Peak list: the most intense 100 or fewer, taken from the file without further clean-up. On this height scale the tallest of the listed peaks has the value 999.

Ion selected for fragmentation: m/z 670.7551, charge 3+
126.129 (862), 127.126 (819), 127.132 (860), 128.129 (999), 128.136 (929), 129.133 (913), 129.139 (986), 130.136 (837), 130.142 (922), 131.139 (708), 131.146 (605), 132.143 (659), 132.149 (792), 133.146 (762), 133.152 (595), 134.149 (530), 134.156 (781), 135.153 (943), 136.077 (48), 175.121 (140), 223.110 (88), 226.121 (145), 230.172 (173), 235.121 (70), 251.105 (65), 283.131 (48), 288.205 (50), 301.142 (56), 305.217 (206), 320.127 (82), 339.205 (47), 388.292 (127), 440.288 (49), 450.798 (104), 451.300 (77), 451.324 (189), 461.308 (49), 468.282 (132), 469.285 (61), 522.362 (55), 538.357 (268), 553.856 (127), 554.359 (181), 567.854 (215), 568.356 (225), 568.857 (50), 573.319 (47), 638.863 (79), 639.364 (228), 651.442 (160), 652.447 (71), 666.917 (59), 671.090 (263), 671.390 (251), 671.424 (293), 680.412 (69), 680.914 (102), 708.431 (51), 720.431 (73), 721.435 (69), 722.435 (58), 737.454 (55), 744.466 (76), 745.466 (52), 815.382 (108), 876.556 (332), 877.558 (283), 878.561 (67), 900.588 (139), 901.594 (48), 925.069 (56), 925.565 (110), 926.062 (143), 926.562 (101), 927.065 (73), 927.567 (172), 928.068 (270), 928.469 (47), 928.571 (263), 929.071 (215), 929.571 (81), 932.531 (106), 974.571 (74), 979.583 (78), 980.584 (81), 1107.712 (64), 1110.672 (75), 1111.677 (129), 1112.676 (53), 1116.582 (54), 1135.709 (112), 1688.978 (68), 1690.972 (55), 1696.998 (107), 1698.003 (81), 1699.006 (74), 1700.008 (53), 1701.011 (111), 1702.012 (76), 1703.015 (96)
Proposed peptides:
1) [+304.2071]-YK[+304.2071]PHPQISK[+304.2071]	0.99
Mods: a TMTpro tag on the N-terminus, a TMTpro tag on K2 and a TMTpro tag on K9 | Chemical formula: C75[13C]21H155N17[15N]6O22 | Calculated mass: 2009.2244 Da | Precursor mass error: +9.5 ppm | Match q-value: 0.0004 | Protein: Phosphatidylinositol-3-phosphatase SAC1 (Sacm1l, Q9EP69) | Observed mass: 2009.243 Da | Order not fixed by the main ion series: P3-H4, P5-Q6
Peak identities: 126.13 is tag reporter | 127.13 is tag reporter | 127.13 is tag reporter | 128.13 is tag reporter | 128.14 is tag reporter | 129.13 is tag reporter | 129.14 is tag reporter | 130.14 is tag reporter | 130.14 is tag reporter | 131.14 is tag reporter | 131.15 is tag reporter | 132.14 is tag reporter | 132.15 is tag reporter | 133.15 is tag reporter | 133.15 is tag reporter | 134.15 is tag reporter | 134.16 is tag reporter | 135.15 is tag reporter | 136.08 is Imm-Y | 305.22 is tag ion | 339.21 is int. PQI | 440.29 is a1 | 450.80 is b2^2 | 451.30 is b2^2+i | 451.32 is y1 | 468.28 is b1 | 469.29 is b1+i | 538.36 is y2 | 567.85 is b4^2 | 568.36 is b4^2+i | 568.86 is b4^2+2i | 573.32 is int. PHPQI | 651.44 is y3 | 652.45 is y3+i | 680.41 is b6^2 | 680.91 is b6^2+i | 876.56 is y5 | 877.56 is y5+i | 878.56 is y5+2i | 900.59 is b2 | 901.59 is b2+i | 1110.67 is y7

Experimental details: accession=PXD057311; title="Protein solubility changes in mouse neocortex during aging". Species sampled: Mus musculus. Recorded for this sample: run type: fraction series; material: neocortex; fraction: basic pH fraction 30. The protease used was trypsin. Which instrument and fragmentation? Orbitrap Exploris 480 and HCD.